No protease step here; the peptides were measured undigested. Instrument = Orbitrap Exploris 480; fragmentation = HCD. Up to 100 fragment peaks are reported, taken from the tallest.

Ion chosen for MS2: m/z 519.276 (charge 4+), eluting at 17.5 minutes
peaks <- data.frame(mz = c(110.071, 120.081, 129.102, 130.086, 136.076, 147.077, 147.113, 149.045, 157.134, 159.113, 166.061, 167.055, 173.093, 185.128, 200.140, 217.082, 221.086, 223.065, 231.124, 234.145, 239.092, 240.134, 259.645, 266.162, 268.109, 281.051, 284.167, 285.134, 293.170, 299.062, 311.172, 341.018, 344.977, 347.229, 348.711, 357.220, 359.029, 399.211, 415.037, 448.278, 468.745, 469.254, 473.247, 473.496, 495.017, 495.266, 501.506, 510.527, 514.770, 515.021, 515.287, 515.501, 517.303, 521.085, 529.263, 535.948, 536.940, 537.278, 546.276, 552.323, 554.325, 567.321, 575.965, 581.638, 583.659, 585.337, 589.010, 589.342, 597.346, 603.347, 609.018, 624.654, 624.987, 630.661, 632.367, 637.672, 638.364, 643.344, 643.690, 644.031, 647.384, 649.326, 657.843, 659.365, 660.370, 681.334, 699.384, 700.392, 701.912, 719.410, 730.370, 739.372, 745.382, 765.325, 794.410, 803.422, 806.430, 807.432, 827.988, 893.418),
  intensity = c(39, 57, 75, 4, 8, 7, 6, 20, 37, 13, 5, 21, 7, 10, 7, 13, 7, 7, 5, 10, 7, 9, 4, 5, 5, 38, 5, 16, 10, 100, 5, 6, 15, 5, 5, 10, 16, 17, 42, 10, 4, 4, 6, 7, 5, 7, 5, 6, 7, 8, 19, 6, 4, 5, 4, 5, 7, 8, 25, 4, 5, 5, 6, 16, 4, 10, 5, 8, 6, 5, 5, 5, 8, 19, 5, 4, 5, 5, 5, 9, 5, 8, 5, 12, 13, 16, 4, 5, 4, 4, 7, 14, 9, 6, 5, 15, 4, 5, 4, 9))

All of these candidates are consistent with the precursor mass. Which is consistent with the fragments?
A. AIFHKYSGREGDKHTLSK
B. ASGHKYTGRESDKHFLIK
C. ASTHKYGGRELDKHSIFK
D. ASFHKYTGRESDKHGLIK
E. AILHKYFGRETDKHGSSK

Option A.

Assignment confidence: 99%
Explained peaks: 147.113: y1; 234.145: y2; 347.229: y3; 448.278: y4; 585.337: y5; 293.170: y5++; 357.220: y6++; 657.843: y12++; 739.372: y13++; 803.422: y14++; 535.948: y14+++; 581.638: y15+++; 630.661: y16+++; 473.247: y16++++; 185.128: b2; 469.254: b4; 597.346: b5; 681.334: b12++; 745.382: b13++; 129.102: y1-H2O; 130.086: y1-NH3; 567.321: y5-H2O; 284.167: y5-H2O++; 348.711: y6-NH3++; 649.326: y12-NH3++; 730.370: y13-H2O++; 794.410: y14-H2O++; 157.134: a2; 514.770: precursor-H2O++++; 515.021: precursor-NH3++++; 110.071: H immonium; 120.081: F immonium; 136.076: Y immonium; 473.496: y16++++ isotope
Likely co-fragmented peptide: NRQFLFQKKHVGRSKAQVAKES (5+, m/z 518.09): 399.211: b3; 546.276: b4; 659.365: b5; 806.430: b6